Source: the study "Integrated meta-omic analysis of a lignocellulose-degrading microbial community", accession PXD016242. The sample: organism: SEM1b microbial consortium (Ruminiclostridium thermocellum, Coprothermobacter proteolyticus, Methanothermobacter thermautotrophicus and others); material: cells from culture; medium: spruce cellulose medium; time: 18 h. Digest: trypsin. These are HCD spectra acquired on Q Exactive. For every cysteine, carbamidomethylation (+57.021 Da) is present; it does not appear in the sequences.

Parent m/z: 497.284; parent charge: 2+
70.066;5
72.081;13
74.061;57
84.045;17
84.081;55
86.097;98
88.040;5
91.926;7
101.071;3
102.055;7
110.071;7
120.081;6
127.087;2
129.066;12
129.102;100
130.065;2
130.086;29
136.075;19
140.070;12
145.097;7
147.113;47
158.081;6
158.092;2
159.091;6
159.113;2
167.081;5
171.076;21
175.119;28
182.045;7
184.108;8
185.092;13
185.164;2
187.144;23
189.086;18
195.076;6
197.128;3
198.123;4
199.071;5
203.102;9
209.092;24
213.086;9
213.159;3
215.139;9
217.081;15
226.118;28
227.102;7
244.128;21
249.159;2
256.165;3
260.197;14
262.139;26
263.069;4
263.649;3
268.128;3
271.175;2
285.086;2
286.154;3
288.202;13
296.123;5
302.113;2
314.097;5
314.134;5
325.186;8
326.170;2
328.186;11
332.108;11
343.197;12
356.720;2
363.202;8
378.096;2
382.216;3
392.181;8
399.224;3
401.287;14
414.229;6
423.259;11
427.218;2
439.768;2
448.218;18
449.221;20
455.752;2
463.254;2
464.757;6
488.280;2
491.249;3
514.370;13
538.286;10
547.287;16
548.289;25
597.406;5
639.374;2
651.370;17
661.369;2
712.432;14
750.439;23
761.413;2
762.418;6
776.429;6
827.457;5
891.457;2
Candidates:
1) DKVLDYLK (99%)
Mods: none
Monoisotopic mass: 992.5542 Da
Share of listed intensity explained: 46%
Backbone bonds with an ion: 7 of 7
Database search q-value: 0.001
Order not fixed by the main ion series: none
Peak assignments: imm V (72.081); imm K-NH3 (84.081); imm L/I (86.097); a1 (88.040); y1-H2O (129.102); y1-NH3 (130.086); imm Y (136.075); y1 (147.113); b2-H2O (226.118); b2-NH3 (227.102); b2 (244.128); y2 (260.197); b5²⁺ (286.154); b3-H2O (325.186); b3-NH3 (326.170); int. VLD (328.186); b3 (343.197); int. LDY (392.181); y3 (423.259); y7²⁺ (439.768); p-H2O²⁺ (488.280); int. VLDY (491.249); y4 (538.286); y5 (651.370); y6 (750.439)